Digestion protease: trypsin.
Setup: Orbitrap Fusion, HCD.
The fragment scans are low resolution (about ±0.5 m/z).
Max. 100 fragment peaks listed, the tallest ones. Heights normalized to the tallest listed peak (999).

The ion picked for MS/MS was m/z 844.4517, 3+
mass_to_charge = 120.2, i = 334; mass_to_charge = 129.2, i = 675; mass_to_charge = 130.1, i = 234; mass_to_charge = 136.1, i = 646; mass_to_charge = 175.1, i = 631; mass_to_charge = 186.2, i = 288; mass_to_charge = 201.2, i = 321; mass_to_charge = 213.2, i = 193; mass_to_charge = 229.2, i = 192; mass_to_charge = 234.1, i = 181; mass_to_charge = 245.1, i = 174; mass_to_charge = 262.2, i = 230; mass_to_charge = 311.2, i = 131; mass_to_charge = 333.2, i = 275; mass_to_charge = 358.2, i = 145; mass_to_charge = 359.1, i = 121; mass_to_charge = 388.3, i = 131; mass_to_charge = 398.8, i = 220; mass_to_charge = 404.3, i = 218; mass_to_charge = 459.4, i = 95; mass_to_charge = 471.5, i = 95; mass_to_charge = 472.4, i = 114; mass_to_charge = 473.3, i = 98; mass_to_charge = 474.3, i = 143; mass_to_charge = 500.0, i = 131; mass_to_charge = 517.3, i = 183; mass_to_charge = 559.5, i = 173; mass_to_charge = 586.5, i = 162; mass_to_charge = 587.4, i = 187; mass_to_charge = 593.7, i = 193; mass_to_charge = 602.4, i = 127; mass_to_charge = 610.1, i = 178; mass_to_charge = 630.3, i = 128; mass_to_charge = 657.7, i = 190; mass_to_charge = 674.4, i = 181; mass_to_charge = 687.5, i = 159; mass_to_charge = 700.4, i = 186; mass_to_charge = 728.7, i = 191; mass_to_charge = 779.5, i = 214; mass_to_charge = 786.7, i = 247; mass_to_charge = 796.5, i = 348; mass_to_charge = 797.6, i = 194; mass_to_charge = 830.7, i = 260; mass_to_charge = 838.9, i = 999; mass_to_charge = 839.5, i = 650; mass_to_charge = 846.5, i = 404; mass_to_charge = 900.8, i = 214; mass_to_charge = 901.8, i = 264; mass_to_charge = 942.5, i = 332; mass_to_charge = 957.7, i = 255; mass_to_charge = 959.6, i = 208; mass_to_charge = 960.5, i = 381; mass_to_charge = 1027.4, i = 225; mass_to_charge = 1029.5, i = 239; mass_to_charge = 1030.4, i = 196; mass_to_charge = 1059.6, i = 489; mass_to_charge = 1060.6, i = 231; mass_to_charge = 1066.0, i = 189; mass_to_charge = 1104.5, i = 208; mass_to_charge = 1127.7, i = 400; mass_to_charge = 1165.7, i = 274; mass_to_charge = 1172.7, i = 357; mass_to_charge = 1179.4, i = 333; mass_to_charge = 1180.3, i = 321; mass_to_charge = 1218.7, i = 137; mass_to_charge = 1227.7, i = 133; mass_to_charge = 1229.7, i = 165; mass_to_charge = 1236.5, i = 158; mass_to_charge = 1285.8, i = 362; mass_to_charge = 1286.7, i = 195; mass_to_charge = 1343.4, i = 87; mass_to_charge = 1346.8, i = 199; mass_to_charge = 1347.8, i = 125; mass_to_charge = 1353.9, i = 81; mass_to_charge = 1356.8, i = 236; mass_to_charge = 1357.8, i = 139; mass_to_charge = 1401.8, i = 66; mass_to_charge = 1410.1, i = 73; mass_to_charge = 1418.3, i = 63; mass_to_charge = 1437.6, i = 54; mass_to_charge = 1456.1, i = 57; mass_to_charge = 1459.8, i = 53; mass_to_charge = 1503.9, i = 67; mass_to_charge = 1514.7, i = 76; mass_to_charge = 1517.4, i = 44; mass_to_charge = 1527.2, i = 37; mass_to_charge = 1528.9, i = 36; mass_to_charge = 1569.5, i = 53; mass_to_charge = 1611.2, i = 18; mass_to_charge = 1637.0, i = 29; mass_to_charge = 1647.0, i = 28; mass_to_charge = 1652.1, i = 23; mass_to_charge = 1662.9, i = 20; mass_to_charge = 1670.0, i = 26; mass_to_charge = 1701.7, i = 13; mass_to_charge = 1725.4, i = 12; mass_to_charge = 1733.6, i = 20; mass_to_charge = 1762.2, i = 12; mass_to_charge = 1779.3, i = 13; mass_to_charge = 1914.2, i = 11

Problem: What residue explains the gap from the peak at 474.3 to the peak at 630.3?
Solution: The gap is 156.0, which matches arginine (R), residue mass 156.1.

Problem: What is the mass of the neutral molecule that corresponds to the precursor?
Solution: Applying (m/z − 1.00728) × 3 yields 2530.333 Da.

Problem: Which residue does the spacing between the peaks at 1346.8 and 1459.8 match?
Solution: The gap comes to 113.0. The residue that fits is leucine or isoleucine (L/I), residue mass 113.1.

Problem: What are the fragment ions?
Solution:
175.1	y1
474.3	y3
630.3	y4
959.6	y7
657.7	y10²⁺
957.7	y15²⁺
728.7	y17³⁺
262.2	b2
846.5	b7
1346.8	b11
1459.8	b12
1029.5	b17²⁺
1179.4	b19²⁺
245.1	b2-NH3
234.1	a2
786.7	b19³⁺ or b13²⁺
942.5	b16-H2O²⁺ or y7-NH3
838.9	precursor-H2O³⁺
120.2	immonium F
1347.8	b11+i

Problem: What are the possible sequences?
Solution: NFSLRLDELEELLTNNRIWR - near certain, 98%

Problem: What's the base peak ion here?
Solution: m/z 838.9 is due to precursor-H2O³⁺, that is, the whole peptide after loss of water.

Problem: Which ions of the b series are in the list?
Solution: b2, b7, b11, b12, b17 and b19.

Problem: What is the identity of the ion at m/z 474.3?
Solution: The peak at m/z 474.3 is y3: the last 3 residues (IWR), charge 1+.